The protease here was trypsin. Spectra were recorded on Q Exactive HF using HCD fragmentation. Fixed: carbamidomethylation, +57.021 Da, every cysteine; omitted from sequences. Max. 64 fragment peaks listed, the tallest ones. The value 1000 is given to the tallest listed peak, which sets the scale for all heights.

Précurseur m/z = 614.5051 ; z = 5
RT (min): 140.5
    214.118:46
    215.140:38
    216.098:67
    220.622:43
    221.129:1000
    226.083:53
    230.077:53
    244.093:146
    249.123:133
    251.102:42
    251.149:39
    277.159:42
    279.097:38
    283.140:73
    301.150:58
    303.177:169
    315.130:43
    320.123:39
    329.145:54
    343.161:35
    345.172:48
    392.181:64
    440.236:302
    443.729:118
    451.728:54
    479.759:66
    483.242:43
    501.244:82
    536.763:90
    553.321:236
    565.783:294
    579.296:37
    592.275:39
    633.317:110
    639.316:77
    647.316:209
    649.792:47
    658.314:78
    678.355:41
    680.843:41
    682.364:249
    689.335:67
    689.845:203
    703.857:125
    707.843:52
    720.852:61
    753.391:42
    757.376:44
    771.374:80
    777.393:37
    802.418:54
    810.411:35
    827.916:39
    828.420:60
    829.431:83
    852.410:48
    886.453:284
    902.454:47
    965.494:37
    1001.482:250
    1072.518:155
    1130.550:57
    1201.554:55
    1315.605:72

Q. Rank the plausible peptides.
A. TFGDGVIHVSHIDYLVNEADGFELHQR 0.99

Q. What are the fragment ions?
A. internal VN 214.118, internal NE-CO 216.098, y3²⁺ 220.622, a2 221.129, internal NE-H2O 226.083, internal GDG 230.077, internal NE 244.093, b2 249.123, internal DY-CO 251.102, internal IH 251.149, internal DY 279.097, y2 303.177, internal NEA 315.130, internal FGD 320.123, internal GDGV 329.145, internal VNE 343.161, internal IDY 392.181, y3 440.236, y7²⁺ 443.729, y8²⁺ 501.244, y9²⁺ 536.763, y4 553.321, y10-H2O²⁺ 592.275, y11-NH3²⁺ 649.792, b13-H2O²⁺ 680.843, y5 682.364, b13²⁺ 689.845, y12²⁺ 707.843, b14²⁺ 771.374, b15²⁺ 827.916, b15²⁺ isotope 828.420, y6 829.431, y7 886.453, y8 1001.482, y9 1072.518, y10 1201.554, y11 1315.605

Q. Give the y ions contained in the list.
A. y2, y3, y4, y5, y6, y7, y8, y9, y10, y11 and y12.